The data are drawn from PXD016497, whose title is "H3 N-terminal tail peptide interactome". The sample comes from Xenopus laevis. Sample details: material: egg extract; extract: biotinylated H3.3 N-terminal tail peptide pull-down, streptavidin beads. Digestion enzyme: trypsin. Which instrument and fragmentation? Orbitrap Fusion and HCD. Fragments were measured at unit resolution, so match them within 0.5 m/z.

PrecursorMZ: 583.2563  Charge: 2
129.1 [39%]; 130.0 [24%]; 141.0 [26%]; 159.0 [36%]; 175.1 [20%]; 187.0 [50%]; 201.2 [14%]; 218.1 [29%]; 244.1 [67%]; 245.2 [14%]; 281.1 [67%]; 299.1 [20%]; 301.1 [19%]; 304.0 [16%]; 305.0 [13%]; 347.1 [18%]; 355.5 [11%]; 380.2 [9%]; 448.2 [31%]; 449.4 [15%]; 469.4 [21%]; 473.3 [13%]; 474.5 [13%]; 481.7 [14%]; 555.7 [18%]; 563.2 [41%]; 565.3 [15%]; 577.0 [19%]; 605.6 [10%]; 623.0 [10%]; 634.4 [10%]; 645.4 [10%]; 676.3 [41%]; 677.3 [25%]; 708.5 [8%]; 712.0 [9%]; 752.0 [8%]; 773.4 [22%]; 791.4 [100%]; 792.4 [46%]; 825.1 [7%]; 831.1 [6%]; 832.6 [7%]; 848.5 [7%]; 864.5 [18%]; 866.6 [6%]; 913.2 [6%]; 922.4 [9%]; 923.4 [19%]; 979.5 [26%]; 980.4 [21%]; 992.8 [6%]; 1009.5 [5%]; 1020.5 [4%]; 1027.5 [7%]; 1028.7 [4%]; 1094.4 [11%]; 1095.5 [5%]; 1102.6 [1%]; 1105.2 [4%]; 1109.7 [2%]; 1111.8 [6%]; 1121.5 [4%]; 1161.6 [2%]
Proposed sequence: ADGMDIDTEAK [secure]
Elemental formula: C46H76N12O21S; Theoretical neutral mass: 1164.4969 Da; Precursor mass error: +1.0 ppm; Explained intensity: 50%; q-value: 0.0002; Precursor neutral mass: 1164.498 Da; Residues whose order the peaks leave open: A10-K11
Interpreted peaks:
218.1,y_2
347.1,y_3
448.2,y_4
563.2,y_5
676.3,y_6
791.4,y_7
922.4,y_8
979.5,y_9
1094.4,y_10
187.0,b_2
244.1,b_3
129.1,y_1-H2O
773.4,y_7-H2O
159.0,a_2
792.4,y_7 isotope
980.4,y_9 isotope
1095.5,y_10 isotope